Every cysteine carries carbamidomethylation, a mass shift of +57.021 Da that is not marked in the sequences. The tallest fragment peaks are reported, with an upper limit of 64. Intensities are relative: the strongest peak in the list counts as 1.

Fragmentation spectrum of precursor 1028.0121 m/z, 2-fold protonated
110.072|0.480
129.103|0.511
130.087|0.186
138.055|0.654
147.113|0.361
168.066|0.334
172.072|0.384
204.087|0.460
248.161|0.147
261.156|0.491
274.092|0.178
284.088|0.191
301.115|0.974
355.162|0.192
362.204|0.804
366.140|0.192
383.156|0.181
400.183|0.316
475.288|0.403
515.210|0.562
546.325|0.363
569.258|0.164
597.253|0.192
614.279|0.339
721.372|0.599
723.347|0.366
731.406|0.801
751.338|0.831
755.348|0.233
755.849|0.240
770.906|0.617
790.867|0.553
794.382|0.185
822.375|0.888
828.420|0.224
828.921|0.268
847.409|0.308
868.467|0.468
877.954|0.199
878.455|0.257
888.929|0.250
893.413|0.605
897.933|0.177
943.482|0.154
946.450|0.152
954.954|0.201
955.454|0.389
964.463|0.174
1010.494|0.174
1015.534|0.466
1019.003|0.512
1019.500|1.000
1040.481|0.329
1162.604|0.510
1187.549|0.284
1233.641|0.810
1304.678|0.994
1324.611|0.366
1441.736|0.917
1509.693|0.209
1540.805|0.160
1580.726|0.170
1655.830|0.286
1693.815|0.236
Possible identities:
#1 GNEVDVHAAFFHGQALTNK	0.99
Mods: none; Formula: C91H135N27O28; Theoretical neutral mass: 2053.9970 Da; Error: +6.2 ppm; Explained intensity: 89%; Backbone bonds with an ion: 16 of 18; Taxon: Homo sapiens; Measured neutral mass: 2054.010 Da; Order not shown by the fragments: G1-N2, G13-Q14
Assigned peaks: 110.072 -> imm. H; 129.103 -> y1-H2O+; 130.087 -> y1-NH3+; 147.113 -> y1+; 172.072 -> b2+; 261.156 -> y2+; 284.088 -> b3-NH3+; 301.115 -> b3+; 362.204 -> y3+; 383.156 -> b4-NH3+; 400.183 -> b4+; 475.288 -> y4+; 515.210 -> b5+; 546.325 -> y5+; 597.253 -> b6-NH3+; 614.279 -> b6+; 721.372 -> y13++; 723.347 -> a7+; 731.406 -> y7+; 751.338 -> b7+; 755.348 -> b14++; 755.849 -> b14++ M+1; 770.906 -> y14++; 790.867 -> b15++; 794.382 -> a8+; 822.375 -> b8+; 828.420 -> y15++; 828.921 -> y15++ M+1; 847.409 -> b16++; 868.467 -> y8+; 877.954 -> y16++; 878.455 -> y16++ M+1; 888.929 -> b17-H2O++; 893.413 -> b9+; 897.933 -> b17++; 946.450 -> b18-NH3++; 954.954 -> b18++; 955.454 -> b18++ M+1; 1015.534 -> y9+; 1019.003 -> parent-H2O++; 1019.500 -> parent-NH3++; 1040.481 -> b10+; 1162.604 -> y10+; 1187.549 -> b11+; 1233.641 -> y11+; 1304.678 -> y12+; 1324.611 -> b12+; 1441.736 -> y13+; 1509.693 -> b14+; 1540.805 -> y14+; 1580.726 -> b15+; 1655.830 -> y15+; 1693.815 -> b16+

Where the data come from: Material from Homo sapiens was analysed. Experimental condition: material: blood plasma. Precursor fragmentation: HCD.